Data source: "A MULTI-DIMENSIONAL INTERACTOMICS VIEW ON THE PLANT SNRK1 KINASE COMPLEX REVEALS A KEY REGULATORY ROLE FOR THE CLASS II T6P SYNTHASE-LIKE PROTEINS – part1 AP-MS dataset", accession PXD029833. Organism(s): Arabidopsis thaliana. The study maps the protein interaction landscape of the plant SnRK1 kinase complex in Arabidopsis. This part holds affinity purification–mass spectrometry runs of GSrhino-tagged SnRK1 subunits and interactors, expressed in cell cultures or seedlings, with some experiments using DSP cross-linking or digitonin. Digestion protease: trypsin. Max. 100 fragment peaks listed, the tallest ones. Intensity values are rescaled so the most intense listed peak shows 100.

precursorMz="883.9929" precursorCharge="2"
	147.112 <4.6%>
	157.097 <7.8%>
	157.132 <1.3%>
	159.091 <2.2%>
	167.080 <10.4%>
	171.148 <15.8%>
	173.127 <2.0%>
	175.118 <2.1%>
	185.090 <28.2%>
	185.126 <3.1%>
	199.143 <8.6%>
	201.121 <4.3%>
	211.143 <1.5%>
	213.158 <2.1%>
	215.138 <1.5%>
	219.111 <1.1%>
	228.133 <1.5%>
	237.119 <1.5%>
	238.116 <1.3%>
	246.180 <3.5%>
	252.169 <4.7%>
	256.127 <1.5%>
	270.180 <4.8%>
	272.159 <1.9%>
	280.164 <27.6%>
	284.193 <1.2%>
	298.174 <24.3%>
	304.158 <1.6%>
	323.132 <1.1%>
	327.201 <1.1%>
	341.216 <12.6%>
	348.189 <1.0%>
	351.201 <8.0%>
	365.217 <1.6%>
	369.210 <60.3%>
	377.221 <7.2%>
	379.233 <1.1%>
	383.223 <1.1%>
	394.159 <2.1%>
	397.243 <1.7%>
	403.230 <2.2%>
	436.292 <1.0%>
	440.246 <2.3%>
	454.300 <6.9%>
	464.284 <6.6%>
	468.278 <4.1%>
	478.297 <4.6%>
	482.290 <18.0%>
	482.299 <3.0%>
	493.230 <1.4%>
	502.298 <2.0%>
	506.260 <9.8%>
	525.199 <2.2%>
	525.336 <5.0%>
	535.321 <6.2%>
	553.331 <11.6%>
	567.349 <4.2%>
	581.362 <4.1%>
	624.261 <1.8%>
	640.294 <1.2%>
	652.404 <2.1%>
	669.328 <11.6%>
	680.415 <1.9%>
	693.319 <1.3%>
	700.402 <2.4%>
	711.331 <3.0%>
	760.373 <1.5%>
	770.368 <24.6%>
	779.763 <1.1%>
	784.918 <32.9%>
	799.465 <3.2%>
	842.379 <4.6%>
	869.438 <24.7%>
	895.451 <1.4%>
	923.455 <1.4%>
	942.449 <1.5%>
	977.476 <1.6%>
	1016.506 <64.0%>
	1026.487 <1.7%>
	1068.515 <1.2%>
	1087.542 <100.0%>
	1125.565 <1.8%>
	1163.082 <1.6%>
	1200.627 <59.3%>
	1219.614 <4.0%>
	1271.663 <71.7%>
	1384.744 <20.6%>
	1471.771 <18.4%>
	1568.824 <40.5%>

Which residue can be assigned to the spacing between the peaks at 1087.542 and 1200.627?
A difference of 113.085 is observed; it matches leucine or isoleucine (L/I), residue mass 113.084.

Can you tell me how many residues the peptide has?
Number of residues: 16.

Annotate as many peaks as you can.
y1 147.11; PS-CO internal 157.10; IA-CO internal 157.13; PS-H2O internal 167.08; a2 171.15; SI-CO internal 173.13; PS internal 185.09; IA internal 185.13; b2 199.14; SI internal 201.12; AF internal 219.11; y2 246.18; SIA internal 272.16; PSI-H2O internal 280.16; PSI internal 298.17; FVT internal 348.19; b4-H2O 365.22; PSIA internal 369.21; y3 377.22; b4 383.22; TYE internal 394.16; VPSI internal 397.24; AIAF internal 403.23; b5-H2O 478.30; PSIAI internal 482.29; y4 506.26; TYEM internal 525.20; PSIAIA internal 553.33; b6 567.35; y5 669.33; y6 770.37; y14++ 784.92; y7 869.44; y8 1016.51; y9 1087.54; y10 1200.63; y11 1271.66; y12 1384.74; y13 1471.77; y14 1568.82

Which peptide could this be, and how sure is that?
VVPSIAIAFVTYEMVK 99%

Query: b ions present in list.
b2, b4 and b6.

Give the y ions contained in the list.
y1, y2, y3, y4, y5, y6, y7, y8, y9, y10, y11, y12, y13 and y14.

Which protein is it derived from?
Mitochondrial adenine nucleotide transporter ADNT1 (ADNT1, O04619), residues 326 to 341; number of other genes with the same peptide: 1.

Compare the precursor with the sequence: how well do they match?
A theoretical m/z of 883.9917 puts the error at +1.4 ppm.